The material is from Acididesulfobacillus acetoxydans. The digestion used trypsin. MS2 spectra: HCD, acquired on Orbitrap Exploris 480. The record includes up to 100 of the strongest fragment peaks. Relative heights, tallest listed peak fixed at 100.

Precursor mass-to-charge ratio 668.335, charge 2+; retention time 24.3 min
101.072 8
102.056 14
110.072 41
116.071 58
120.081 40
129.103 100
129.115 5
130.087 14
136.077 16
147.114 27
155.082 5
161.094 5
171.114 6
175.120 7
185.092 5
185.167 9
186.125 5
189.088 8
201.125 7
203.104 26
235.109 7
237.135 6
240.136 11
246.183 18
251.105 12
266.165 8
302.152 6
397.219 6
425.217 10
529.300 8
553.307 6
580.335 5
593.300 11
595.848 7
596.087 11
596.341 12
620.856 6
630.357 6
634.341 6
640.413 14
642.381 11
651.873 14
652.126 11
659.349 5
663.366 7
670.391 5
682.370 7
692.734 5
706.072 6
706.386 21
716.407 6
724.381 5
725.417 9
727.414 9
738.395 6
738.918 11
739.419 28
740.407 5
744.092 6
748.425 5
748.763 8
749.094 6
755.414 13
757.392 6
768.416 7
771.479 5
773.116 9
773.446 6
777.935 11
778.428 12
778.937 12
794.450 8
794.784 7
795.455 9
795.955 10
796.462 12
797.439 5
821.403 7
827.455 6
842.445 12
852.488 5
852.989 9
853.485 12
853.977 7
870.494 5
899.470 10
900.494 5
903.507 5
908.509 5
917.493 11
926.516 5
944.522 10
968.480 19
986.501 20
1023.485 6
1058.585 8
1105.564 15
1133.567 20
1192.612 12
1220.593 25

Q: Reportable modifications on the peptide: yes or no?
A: None.

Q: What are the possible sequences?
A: ERLENLSGSFSP
Est. probability: 99%
Other possibilities: n/a

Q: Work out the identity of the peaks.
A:
102.056: a1
116.071: y1
120.081: immonium F
129.115: immonium R
185.092: y2-H2O
203.104: y2
727.414: a6
738.395: b6-NH3
755.414: b6
842.445: b7
899.470: b8
968.480: b9-H2O
986.501: b9
1133.567: b10
1192.612: a11
1220.593: b11

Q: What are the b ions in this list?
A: b6, b7, b8, b9, b10 and b11.